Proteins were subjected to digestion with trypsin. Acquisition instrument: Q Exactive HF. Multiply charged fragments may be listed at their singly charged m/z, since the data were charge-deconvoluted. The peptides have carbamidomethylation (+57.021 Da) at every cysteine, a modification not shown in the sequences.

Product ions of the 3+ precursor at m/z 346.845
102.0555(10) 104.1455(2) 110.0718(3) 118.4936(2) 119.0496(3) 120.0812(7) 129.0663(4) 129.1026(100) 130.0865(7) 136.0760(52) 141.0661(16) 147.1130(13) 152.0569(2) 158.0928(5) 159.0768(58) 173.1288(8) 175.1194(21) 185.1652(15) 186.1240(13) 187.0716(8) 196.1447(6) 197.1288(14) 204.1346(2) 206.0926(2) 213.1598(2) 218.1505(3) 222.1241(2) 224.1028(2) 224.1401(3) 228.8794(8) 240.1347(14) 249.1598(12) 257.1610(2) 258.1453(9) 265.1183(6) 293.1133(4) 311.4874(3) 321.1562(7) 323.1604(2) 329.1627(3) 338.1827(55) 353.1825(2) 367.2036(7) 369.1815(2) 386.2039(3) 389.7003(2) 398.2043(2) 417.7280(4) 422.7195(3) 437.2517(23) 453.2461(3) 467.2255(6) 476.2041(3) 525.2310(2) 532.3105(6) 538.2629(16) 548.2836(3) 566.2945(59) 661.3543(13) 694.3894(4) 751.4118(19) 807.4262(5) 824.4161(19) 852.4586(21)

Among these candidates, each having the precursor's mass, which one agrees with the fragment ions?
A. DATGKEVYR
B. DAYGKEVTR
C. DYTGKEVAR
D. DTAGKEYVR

Choice A (DATGKEVYR).

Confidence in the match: 99%
Matched peaks: 566.2945 is y4, 159.0768 is a2, 338.1827 is y2, 136.0760 is imm(Y), 437.2517 is y3, 852.4586 is y7, 175.1194 is y1, 751.4118 is y6, 240.1347 is internal KE-H2O, 186.1240 is internal GK, 102.0555 is imm(E), 258.1453 is internal KE, 187.0716 is b2, 321.1562 is y2-NH3, 367.2036 is y6-H2O^2, 158.0928 is y1-NH3, 694.3894 is y5, 417.7280 is y7-H2O^2, 548.2836 is y4-H2O, 453.2461 is y8-H2O^2